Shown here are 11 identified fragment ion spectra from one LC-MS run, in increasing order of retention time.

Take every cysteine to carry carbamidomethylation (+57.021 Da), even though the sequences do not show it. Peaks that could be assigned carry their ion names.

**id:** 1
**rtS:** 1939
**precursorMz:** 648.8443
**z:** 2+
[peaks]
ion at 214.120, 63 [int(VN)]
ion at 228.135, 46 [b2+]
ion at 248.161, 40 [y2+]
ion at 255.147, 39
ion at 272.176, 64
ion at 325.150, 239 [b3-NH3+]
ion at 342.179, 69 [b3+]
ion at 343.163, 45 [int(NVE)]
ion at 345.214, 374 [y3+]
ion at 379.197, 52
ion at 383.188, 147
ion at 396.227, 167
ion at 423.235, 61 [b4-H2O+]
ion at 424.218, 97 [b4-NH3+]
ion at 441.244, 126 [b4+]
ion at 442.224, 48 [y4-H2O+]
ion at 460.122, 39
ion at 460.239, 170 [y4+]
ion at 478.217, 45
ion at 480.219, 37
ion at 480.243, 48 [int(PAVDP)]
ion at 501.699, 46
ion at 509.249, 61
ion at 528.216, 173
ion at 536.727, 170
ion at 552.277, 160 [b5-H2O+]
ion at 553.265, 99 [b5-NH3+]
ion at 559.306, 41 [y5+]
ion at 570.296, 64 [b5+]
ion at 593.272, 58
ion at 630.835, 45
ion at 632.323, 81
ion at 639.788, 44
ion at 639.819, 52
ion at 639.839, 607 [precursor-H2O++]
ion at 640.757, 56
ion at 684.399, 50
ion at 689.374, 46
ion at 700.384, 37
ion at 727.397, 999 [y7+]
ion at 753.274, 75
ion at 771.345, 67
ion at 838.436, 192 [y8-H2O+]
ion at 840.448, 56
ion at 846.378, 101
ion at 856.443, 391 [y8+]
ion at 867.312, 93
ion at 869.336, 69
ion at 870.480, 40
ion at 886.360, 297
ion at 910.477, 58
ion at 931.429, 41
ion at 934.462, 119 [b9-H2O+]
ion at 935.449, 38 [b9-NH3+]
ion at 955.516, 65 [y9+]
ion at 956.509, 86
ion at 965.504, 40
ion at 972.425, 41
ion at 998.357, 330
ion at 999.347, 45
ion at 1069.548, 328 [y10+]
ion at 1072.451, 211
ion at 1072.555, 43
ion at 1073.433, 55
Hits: {"QVNVEPAVDPTK": 0.99}
Share of listed intensity explained: 58%; Precursor neutral mass: 1295.674 Da

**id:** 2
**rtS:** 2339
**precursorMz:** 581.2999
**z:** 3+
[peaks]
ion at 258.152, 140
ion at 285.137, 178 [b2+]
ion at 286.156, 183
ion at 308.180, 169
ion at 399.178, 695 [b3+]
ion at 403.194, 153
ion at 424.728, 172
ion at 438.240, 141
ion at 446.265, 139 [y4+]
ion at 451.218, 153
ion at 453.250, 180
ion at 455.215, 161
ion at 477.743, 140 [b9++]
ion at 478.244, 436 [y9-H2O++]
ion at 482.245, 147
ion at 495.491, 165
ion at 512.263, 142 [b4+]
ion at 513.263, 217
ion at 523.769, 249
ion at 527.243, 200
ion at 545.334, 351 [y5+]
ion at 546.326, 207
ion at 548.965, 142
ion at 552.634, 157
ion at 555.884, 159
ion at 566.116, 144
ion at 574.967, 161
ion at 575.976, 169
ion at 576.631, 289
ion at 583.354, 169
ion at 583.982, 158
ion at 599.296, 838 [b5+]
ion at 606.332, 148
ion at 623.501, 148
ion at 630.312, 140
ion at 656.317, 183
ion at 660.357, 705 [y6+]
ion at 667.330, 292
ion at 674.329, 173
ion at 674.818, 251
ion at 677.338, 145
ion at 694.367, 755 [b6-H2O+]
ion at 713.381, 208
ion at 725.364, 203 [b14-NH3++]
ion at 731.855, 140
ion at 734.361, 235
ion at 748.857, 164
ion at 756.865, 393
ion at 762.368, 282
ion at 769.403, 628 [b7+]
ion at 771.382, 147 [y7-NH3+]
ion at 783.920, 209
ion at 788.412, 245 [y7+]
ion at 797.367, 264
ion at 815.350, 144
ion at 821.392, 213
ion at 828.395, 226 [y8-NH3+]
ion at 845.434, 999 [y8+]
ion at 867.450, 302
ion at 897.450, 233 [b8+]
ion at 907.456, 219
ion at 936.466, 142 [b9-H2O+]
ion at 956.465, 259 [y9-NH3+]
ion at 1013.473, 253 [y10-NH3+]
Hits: {"FHNISLGQGQDVVAEK": 0.99}
Share of listed intensity explained: 48%; Precursor neutral mass: 1740.878 Da

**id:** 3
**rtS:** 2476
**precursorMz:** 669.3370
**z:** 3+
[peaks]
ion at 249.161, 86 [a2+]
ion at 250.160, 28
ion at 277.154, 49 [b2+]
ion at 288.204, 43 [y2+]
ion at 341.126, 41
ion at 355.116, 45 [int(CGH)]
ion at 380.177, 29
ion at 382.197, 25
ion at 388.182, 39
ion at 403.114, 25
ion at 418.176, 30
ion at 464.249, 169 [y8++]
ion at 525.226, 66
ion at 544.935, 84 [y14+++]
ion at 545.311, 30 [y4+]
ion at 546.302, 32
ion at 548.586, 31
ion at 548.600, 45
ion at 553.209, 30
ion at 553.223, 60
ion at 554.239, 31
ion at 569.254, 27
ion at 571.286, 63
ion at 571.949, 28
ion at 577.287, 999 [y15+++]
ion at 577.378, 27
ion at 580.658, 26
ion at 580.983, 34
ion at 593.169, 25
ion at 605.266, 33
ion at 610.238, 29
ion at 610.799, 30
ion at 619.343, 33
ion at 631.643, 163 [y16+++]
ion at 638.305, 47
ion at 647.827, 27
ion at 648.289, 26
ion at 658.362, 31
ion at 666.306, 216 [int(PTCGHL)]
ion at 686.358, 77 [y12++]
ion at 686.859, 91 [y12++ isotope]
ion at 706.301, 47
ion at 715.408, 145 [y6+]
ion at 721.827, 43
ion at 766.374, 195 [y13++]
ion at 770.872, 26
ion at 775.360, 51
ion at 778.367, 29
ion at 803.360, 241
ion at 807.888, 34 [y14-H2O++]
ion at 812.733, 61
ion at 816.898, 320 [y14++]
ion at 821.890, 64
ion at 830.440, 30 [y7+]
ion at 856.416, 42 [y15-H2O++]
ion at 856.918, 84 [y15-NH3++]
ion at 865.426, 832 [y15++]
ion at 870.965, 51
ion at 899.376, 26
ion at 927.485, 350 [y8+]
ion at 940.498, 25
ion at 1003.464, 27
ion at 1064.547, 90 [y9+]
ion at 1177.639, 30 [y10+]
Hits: {"LYPTCGHLHPDGLQELR": 0.99}
Share of listed intensity explained: 71%; Precursor neutral mass: 2004.989 Da

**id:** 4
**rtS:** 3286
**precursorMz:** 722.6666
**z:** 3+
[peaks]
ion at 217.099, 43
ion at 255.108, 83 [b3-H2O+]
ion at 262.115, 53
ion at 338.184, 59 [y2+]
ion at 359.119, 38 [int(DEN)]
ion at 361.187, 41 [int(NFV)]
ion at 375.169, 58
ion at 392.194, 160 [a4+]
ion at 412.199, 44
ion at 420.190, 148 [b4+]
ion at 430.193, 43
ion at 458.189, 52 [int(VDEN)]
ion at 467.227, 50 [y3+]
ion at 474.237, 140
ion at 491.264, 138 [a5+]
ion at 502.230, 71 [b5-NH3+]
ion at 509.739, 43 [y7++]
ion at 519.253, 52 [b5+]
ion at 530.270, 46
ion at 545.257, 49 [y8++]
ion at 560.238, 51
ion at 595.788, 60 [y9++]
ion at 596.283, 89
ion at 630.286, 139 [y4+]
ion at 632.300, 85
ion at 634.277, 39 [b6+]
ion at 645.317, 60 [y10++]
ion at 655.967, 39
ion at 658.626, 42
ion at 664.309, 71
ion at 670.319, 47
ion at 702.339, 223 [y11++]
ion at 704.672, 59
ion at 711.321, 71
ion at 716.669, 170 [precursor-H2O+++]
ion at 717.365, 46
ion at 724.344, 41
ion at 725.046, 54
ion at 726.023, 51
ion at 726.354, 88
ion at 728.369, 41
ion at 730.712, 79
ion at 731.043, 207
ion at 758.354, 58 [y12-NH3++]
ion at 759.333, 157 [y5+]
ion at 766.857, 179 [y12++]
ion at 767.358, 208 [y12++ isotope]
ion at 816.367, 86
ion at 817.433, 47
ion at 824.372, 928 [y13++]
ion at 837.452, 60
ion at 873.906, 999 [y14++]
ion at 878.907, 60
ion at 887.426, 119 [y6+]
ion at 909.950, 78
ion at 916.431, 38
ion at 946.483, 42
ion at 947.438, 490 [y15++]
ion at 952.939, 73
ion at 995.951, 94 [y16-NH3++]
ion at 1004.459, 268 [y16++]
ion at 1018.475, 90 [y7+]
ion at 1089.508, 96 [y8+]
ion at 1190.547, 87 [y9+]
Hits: {"GTNFVDENVTAMKEYEYR": 0.99}
Share of listed intensity explained: 72%; Precursor neutral mass: 2164.978 Da

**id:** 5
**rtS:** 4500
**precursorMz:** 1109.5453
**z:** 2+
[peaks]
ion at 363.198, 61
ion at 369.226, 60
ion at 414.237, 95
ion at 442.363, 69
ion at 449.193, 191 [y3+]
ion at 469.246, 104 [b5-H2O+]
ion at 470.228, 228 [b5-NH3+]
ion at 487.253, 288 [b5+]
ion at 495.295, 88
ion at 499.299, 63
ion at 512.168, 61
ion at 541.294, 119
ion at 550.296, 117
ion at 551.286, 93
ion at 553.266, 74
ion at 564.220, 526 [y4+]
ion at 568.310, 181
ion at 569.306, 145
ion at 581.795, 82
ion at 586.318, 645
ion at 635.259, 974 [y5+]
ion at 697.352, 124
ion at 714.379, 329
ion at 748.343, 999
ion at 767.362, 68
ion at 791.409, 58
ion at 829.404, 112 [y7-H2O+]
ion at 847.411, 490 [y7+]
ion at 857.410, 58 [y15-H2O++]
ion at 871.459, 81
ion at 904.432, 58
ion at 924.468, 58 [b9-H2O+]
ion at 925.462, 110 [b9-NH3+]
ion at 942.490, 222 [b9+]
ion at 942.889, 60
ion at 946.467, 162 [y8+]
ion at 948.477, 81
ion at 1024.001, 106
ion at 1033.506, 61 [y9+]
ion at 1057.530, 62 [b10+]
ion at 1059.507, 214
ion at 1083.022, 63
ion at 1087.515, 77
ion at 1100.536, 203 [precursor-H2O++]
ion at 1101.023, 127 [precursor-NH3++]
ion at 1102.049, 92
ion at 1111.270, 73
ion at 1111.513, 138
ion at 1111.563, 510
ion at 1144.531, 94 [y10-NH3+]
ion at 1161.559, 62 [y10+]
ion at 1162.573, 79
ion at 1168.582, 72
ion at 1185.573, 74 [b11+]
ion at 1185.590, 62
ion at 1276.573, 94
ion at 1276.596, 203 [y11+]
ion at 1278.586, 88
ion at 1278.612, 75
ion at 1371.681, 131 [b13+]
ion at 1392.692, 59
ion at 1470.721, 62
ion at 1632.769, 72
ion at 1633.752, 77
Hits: {"ATSNLIQDVDQSVLVADNCR": 0.85, "ATSNLIQDVDQSVVLADNCR": 0.05}
These differ by one swap of neighbours.
Share of listed intensity explained: 44%; Precursor neutral mass: 2217.076 Da

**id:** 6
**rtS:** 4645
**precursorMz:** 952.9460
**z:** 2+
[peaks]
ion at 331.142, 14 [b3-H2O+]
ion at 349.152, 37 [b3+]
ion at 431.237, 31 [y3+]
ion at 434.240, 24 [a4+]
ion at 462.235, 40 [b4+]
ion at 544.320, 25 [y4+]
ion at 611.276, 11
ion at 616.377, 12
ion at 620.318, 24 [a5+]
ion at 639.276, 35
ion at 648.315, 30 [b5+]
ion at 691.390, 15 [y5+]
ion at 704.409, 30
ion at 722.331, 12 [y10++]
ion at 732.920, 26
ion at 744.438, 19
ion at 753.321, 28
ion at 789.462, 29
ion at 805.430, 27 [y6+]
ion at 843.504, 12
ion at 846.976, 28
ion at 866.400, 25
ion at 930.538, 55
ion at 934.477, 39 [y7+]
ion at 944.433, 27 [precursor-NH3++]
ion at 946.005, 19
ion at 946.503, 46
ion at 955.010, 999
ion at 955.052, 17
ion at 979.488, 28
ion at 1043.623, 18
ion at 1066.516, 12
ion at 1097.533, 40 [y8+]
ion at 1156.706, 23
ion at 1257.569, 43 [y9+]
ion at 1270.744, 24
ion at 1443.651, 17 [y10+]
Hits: {"FSNLWCYENFIQQR": 0.99}
Share of listed intensity explained: 23%; Precursor neutral mass: 1903.877 Da

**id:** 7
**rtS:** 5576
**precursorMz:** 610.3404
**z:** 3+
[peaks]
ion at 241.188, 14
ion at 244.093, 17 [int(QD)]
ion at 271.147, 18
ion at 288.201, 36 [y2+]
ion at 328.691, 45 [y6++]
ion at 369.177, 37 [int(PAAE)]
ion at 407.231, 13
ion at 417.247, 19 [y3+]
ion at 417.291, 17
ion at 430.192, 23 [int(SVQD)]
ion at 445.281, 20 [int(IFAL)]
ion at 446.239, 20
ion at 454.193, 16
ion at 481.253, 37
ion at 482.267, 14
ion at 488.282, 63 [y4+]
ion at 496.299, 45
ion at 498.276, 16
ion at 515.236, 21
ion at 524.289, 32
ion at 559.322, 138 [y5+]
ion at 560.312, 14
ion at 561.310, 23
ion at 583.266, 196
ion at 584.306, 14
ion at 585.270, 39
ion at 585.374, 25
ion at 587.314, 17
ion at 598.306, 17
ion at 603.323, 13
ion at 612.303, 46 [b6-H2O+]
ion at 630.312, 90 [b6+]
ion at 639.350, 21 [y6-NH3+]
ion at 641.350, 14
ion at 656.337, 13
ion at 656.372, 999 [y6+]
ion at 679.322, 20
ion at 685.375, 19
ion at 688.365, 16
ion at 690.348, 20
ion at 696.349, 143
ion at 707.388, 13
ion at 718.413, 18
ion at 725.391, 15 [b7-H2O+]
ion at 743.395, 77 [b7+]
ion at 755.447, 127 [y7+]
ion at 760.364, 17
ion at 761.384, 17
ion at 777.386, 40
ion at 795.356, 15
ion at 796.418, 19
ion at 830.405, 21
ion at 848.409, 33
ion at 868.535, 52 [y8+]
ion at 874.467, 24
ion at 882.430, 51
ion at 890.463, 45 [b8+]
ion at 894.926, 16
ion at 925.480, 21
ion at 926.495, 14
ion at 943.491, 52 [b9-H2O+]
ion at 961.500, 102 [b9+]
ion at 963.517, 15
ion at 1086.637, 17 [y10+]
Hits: {"ISSVQDIFALVPAAEIR": 0.99}
Share of listed intensity explained: 63%; Precursor neutral mass: 1827.999 Da

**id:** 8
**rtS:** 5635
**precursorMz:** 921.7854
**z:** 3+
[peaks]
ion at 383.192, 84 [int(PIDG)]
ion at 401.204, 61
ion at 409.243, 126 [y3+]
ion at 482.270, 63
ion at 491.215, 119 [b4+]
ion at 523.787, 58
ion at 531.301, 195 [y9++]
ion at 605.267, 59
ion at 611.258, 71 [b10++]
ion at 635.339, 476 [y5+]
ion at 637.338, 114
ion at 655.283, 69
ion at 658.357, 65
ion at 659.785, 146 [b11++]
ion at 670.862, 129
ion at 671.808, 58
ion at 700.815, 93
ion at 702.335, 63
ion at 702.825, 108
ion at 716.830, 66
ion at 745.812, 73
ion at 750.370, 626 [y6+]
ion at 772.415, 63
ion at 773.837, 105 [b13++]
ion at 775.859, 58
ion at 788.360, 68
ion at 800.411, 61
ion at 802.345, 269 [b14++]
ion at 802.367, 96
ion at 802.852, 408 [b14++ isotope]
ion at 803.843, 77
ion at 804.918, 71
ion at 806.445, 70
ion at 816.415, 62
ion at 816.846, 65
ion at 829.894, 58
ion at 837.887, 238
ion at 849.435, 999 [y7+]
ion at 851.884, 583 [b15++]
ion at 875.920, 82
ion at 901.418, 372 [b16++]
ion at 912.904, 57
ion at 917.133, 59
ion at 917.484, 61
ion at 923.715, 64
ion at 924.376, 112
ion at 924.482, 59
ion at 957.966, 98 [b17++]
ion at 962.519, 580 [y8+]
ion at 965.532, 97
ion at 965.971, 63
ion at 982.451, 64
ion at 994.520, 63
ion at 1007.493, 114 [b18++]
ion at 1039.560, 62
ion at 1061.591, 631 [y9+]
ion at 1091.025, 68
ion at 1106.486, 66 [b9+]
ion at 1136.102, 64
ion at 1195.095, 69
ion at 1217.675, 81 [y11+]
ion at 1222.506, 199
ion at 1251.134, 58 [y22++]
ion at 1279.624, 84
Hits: {"DFIDYSDHIDPIDGVVLVDPEYVK": 0.99}
Share of listed intensity explained: 65%; Precursor neutral mass: 2762.334 Da

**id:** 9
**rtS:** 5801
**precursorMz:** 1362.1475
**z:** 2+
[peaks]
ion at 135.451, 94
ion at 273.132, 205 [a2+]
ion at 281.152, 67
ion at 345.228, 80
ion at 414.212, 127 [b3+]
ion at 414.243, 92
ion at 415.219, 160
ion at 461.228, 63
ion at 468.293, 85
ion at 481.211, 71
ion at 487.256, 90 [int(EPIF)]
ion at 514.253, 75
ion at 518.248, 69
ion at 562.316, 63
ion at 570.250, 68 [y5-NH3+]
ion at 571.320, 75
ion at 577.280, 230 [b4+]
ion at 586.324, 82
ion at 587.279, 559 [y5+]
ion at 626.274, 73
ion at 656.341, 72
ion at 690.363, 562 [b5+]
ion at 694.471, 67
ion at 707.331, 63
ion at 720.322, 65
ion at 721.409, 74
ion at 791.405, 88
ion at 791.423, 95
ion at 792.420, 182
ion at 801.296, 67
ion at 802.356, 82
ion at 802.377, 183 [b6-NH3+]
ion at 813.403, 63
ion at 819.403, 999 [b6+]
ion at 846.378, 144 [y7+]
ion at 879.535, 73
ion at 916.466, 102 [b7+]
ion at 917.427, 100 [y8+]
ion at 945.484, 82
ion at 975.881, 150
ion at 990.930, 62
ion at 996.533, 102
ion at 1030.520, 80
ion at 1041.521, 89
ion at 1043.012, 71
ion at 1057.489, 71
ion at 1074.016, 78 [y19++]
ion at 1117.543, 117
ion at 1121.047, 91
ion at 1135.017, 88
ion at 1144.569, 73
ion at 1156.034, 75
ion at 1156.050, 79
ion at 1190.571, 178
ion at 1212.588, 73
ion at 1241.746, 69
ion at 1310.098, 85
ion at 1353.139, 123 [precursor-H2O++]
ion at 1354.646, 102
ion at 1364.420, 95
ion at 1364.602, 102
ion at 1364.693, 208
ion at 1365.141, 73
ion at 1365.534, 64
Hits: {"NWLYLEPIFSSPDIMAQMPEEGR": 0.90}
Share of listed intensity explained: 45%; Precursor neutral mass: 2722.280 Da

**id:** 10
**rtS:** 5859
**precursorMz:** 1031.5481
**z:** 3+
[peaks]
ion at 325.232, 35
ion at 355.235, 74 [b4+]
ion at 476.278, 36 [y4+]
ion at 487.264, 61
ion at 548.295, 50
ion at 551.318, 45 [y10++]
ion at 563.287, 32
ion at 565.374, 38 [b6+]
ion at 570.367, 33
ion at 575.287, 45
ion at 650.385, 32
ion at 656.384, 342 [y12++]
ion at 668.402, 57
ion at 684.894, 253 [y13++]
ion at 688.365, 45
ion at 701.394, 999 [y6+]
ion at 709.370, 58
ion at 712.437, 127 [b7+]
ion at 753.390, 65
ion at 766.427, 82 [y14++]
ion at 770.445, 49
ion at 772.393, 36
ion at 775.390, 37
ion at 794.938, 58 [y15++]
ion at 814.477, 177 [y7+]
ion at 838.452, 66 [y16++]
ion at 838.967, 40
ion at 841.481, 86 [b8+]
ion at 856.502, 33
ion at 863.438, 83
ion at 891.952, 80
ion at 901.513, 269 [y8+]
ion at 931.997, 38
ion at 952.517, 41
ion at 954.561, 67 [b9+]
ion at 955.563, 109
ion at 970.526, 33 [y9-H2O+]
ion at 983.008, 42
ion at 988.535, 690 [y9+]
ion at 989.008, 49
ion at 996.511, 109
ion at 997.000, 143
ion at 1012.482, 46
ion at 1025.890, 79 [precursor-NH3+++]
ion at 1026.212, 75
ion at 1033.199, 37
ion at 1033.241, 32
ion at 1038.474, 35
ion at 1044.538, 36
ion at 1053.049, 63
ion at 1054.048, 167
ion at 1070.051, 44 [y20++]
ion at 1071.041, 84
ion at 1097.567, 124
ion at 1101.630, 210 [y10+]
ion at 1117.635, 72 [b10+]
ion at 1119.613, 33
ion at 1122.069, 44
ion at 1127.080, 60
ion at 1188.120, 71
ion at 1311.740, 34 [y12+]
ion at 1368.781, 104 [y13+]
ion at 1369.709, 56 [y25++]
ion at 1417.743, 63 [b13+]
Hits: {"LVAAPLFELYDNASGYGPIISSLPQTLSR": 0.99}
Share of listed intensity explained: 64%; Precursor neutral mass: 3091.622 Da

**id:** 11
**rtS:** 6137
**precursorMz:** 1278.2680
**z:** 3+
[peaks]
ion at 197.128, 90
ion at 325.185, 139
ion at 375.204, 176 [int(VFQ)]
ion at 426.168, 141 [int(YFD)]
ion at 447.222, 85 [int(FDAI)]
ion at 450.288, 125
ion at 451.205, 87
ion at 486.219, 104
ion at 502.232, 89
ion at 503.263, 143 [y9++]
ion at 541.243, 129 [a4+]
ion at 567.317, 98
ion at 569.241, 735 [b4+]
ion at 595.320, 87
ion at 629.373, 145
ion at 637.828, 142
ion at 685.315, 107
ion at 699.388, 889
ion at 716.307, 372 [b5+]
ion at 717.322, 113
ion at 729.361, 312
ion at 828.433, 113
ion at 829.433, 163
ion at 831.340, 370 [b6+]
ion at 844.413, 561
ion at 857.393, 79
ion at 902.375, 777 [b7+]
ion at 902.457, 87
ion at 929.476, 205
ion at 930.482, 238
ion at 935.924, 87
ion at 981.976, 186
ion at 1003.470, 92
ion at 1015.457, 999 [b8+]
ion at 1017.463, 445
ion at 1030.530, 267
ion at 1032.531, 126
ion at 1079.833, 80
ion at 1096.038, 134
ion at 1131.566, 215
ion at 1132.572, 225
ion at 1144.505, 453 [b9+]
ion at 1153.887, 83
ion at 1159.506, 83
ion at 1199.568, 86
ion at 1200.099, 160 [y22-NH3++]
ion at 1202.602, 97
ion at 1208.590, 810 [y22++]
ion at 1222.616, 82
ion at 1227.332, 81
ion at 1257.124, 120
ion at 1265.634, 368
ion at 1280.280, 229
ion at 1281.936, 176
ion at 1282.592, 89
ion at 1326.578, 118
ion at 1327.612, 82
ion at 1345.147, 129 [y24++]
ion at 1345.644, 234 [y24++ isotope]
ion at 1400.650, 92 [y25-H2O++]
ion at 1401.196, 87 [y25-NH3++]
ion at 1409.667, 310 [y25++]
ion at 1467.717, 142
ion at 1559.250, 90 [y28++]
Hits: {"(pyro)-QFFYFDAIECLPEDVFQPPTEAVTTTENKGSLR": 0.90}
Share of listed intensity explained: 45%; Precursor neutral mass: 3831.782 Da

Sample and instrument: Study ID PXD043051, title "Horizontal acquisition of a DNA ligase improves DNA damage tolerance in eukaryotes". organism=Adineta vaga. Soluble protein extraction by Dounce lysis, dialysis, FASP tryptic digestion, nanoUHPLC (C18 25 cm) on timsTOF Pro (Bruker) nanoLC-MS/MS. Sample details: material: whole animal soluble protein extract. Protein cleavage by trypsin. The instrument in this experiment was timsTOF Pro.